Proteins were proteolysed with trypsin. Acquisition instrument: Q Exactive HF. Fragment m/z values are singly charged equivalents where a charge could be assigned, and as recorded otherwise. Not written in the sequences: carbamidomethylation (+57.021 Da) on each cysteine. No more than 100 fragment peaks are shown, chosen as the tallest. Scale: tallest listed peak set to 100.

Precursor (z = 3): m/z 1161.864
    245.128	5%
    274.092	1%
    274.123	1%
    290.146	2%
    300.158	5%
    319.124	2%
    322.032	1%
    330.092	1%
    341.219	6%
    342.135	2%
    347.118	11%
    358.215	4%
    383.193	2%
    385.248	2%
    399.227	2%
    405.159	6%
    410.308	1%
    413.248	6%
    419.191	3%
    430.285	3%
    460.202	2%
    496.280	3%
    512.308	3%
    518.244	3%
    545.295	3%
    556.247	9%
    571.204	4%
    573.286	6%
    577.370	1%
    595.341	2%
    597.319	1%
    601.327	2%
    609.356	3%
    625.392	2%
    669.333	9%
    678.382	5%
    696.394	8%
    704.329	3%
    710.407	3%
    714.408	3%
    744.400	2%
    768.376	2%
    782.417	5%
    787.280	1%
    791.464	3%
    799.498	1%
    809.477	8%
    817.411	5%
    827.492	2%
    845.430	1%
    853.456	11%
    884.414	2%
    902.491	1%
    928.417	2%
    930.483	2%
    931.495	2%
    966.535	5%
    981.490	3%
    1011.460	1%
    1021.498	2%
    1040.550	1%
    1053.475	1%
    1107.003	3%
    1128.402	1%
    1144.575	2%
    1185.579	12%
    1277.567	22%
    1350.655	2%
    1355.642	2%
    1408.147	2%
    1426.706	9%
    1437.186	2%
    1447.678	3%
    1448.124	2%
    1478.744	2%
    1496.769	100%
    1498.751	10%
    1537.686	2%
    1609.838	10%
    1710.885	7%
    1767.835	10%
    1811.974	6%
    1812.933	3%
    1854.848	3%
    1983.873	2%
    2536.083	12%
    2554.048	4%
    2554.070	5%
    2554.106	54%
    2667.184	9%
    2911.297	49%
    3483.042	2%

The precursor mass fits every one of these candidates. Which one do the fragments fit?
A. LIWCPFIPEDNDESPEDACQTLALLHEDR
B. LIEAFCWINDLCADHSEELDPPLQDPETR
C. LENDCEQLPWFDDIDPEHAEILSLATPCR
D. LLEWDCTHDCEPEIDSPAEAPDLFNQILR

Best fit: A
Ion matches (b and y): 21 for A, 0 for B, 2 for C and 1 for D.

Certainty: secure, 99%
Matched peaks: 2554.106: y22; 2911.297: y25; 1277.567: y22 2+; 2536.083: y22-H2O; 853.456: y7; 347.118: int. WC; 1767.835: y15; 2667.184: y23; 1426.706: y12; 556.247: y4; 669.333: y5; 405.159: int. CPF; 573.286: b4; 413.248: b3; 245.128: int. PF; 782.417: y6; 966.535: y8; 817.411: b6; 358.215: int. PFI; 545.295: a4; 518.244: int. CPFI; 1107.003: y19 2+; 419.191: y3; 1854.848: y16; 319.124: int. WC-CO; 1983.873: y17; 460.202: int. IWC; 383.193: y6-NH3 2+; 930.483: b7; 290.146: y2; 884.414: y15 2+; 902.491: a7